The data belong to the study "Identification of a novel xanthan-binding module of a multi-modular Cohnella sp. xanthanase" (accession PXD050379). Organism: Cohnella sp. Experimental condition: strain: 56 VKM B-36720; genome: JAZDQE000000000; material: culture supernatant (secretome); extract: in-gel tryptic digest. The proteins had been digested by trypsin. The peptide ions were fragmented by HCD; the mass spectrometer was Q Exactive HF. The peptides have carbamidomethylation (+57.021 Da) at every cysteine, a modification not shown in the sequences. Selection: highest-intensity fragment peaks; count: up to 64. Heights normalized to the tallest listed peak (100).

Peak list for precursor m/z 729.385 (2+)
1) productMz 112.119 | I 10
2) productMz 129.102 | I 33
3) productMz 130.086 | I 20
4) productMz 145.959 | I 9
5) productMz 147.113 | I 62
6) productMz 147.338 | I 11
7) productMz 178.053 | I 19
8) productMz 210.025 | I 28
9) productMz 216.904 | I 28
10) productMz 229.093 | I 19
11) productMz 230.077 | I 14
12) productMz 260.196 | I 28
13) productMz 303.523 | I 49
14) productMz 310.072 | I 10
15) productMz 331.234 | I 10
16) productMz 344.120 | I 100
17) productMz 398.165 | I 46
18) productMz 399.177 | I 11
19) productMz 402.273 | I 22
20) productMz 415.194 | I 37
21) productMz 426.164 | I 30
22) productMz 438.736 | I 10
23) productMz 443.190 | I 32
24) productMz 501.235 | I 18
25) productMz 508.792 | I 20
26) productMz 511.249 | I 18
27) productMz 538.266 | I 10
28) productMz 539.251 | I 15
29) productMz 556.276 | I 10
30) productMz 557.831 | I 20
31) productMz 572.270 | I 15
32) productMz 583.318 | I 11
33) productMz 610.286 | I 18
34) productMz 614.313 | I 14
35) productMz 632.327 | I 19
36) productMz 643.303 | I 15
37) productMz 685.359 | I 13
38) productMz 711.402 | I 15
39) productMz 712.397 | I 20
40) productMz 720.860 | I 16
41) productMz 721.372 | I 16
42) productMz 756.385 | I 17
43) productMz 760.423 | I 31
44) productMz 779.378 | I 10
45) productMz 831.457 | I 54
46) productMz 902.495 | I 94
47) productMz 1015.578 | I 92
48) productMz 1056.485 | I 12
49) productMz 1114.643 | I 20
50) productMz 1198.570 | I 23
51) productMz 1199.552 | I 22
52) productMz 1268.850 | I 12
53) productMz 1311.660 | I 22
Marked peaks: 147.113 (y1); 260.196 (y2); 331.234 (y3); 402.273 (y4); 632.327 (y6); 760.423 (y7); 831.457 (y8); 902.495 (y9); 1015.578 (y10); 1114.643 (y11); 557.831 (y11(2+)); 229.093 (b3); 344.120 (b4); 443.190 (b5); 556.276 (b6); 1056.485 (b11); 1198.570 (b13); 1311.660 (b14); 129.102 (y1-H2O); 130.086 (y1-NH3); 614.313 (y6-H2O); 426.164 (b5-NH3); 538.266 (b6-H2O); 539.251 (b6-NH3); 610.286 (b7-NH3); 415.194 (a5); 720.860 (precursor-NH3(2+)); 230.077 (internal ND)
Rank 1: GGNDVLAAKDDAAIK
Chance of being right: 99%
Competing matches: n/a
PTMs: none; Matched intensity: 66%; Protein match: Peptide ABC transporter substrate-binding protein (KB449_21935, A0ABT6TL90); Location: 162-176